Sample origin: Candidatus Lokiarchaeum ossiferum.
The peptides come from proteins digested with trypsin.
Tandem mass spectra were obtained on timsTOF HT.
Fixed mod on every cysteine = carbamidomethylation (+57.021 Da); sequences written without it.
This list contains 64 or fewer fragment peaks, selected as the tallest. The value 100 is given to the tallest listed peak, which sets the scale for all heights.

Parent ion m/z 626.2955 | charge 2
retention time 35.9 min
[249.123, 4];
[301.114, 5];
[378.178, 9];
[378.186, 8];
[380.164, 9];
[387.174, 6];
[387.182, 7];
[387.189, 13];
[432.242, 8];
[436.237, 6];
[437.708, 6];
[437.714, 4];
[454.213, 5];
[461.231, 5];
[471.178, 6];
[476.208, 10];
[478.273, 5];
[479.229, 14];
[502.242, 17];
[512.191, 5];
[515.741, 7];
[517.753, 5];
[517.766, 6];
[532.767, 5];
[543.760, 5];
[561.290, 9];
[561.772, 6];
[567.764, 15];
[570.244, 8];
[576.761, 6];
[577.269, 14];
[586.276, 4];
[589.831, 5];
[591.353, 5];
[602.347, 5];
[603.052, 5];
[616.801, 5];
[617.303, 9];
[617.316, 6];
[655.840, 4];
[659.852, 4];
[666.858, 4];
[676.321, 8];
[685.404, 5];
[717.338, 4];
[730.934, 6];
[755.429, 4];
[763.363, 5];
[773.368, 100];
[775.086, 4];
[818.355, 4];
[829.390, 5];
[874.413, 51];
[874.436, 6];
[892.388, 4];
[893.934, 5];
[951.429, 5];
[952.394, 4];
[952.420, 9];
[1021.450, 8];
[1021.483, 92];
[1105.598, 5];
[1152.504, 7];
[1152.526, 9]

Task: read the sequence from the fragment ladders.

Charge 2+ and m/z 626.2955 put the neutral mass of the precursor at 1250.576 Da.

Start at 19.018 (water plus a proton) and follow the y series from the C-terminus:
y ion 432.242: +413.224 = an open gap
y ion 561.290: +129.048 = E
y ion 676.321: +115.031 = D
y ion 773.368: +97.047 = P
y ion 874.413: +101.045 = T
y ion 1021.483: +147.070 = F
y ion 1152.526: +131.043 = M
Gap between the last y ion and the whole peptide (MH+): 99.06 = V

b series (read from the N-terminus; start 1.007, a proton):
b ion 378.186: +377.179 = an open gap
b ion 479.229: +101.043 = T

So far the sequence reads VMFTPDE<413.224>, with masses in place of the unread parts.

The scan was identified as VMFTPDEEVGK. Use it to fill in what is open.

Gap 413.224 -> EVGK (413.227)
Peptide mass: 1250.585 Da (calculated).

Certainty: firm
Fragment ions:
* 773.368 = y7
* 1021.483 = y9
* 874.413 = y8
* 502.242 = y9-18^2+
* 567.764 = y10-18^2+
* 479.229 = b4
* 387.189 = y7^2+
* 1152.526 = y10
* 380.164 = MFT internal
* 561.290 = y5
* 617.303 = precursor-18^2+
* 378.186 = b3
* 676.321 = y6
* 570.244 = PDEEV internal
* 432.242 = y4
* 576.761 = y10^2+
* 461.231 = b4-18
* 249.123 = FT internal
* 437.714 = y8^2+